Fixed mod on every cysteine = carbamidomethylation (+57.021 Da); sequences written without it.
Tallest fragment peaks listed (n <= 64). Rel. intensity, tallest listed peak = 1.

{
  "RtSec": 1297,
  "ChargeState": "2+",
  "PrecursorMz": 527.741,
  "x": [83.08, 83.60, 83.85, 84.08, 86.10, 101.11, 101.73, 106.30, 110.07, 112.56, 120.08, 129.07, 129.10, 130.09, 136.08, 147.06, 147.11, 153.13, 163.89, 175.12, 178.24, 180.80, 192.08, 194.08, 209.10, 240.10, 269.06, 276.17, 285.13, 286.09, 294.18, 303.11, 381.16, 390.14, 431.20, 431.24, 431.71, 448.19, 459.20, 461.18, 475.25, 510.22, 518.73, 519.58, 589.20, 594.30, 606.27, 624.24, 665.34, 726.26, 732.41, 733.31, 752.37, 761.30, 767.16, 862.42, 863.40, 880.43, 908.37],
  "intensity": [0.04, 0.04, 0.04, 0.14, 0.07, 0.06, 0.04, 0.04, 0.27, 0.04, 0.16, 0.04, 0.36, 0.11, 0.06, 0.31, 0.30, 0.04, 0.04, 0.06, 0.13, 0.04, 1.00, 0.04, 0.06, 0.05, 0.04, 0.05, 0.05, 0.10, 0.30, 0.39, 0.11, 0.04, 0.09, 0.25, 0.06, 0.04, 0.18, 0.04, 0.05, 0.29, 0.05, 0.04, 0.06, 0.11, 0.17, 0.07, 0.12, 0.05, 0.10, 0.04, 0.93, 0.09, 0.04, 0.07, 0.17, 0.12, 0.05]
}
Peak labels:
147.11  y1 +K
294.18  y2 +F
431.24  y3 +H
594.30  y4 +Y
665.34  y5 +A
752.37  y6 +S
880.43  y7 +Q
303.11  b2 +[Carbamyl]-MQ
390.14  b3 +S
461.18  b4 +A
624.24  b5 +Y
761.30  b6 +H
381.16  b6(2+)
908.37  b7 +F
129.10  y1-H2O
130.09  y1-NH3
276.17  y2-H2O
862.42  y7-H2O
863.40  y7-NH3
431.71  y7-H2O(2+)
286.09  b2-NH3
147.06  a1
733.31  a6
518.73  prec-H2O(2+)
285.13  int. HF
448.19  int. YHF
459.20  int. SAYH
84.08  immonium K-NH3
101.11  immonium K
110.07  immonium H
120.08  immonium F
136.08  immonium Y
Putative IDs:
1. [Carbamyl]-MQSAYHFK	high, 85%
2. other	very low, 15%
PTMs: carbamylation on the N-terminus
Chemical formula: C47H67N13O13S
Calculated monoisotopic mass: 1053.4702 Da
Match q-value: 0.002
Measured neutral mass: 1053.467 Da
Stretches of unproven order: none

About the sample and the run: Material from Prevotella intermedia ATCC 25611 = DSM 20706 was analysed. For digestion, trypsin was used. Fragmentation: HCD; instrument: Orbitrap Fusion Lumos.